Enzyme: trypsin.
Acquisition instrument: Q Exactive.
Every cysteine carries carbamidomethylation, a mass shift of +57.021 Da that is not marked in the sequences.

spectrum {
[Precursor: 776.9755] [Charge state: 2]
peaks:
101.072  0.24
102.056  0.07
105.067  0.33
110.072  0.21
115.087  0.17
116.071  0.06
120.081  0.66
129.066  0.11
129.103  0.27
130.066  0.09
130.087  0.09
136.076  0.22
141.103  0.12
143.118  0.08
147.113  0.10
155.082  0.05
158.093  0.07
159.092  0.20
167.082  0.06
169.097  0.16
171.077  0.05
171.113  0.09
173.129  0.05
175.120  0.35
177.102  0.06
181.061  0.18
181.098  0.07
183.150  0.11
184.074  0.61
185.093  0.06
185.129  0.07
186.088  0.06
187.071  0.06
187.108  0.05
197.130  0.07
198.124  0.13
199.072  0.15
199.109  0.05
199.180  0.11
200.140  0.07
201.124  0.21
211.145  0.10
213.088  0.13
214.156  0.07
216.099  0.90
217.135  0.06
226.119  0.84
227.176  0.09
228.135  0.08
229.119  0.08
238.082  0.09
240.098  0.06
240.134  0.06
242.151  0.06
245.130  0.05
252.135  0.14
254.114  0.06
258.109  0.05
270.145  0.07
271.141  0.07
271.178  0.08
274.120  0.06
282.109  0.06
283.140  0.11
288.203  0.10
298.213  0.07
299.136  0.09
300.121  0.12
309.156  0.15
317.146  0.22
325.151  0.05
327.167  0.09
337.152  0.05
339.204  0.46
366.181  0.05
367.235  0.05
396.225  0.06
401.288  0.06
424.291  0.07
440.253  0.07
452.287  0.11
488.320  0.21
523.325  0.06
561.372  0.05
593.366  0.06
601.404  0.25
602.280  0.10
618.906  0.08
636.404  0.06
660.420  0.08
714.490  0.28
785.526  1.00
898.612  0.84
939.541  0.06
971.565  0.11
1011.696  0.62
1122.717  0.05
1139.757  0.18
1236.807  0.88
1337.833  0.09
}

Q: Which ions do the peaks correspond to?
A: 175.120 (y1+ +R) | 288.203 (y2+ +I) | 401.288 (y3+ +I) | 488.320 (y4+ +S) | 601.404 (y5+ +L) | 714.490 (y6+ +L) | 785.526 (y7+ +A) | 898.612 (y8+ +I) | 1011.696 (y9+ +L) | 1139.757 (y10+ +Q) | 1236.807 (y11+ +P) | 618.906 (y11++) | 216.099 (b2+ +SQ) | 317.146 (b3+ +T) | 158.093 (y1-NH3+) | 271.178 (y2-NH3+) | 1122.717 (y10-NH3+) | 561.372 (y10-H2O++) | 660.420 (y12-H2O++) | 199.072 (b2-NH3+) | 299.136 (b3-H2O+) | 300.121 (b3-NH3+) | 171.113 (internal-TP-CO) | 173.129 (internal-LS-CO) | 181.098 (internal-TP-H2O) | 185.129 (internal-IA) | 198.124 (internal-PQ-CO) | 199.109 (internal-TP) | 199.180 (internal-LI-CO) | 201.124 (internal-LS) | 214.156 (internal-QL-CO) | 226.119 (internal-PQ) | 227.176 (internal-LI) | 242.151 (internal-QL) | 298.213 (internal-LIA) | 309.156 (internal-QTP-H2O) | 327.167 (internal-QTP) | 339.204 (internal-PQL) | 440.253 (internal-TPQL) | 452.287 (internal-PQLI) | 523.325 (internal-PQLIA) | 101.072 (Q immonium)

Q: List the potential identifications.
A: SQTPQLIALLSIIR - 99%

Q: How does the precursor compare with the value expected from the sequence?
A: Taking 776.9747 as the calculated m/z, the error equals +1.0 ppm.

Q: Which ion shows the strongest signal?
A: The peak at m/z 785.526 comes from y7+, that is, the last 7 residues (ALLSIIR), charge 1+.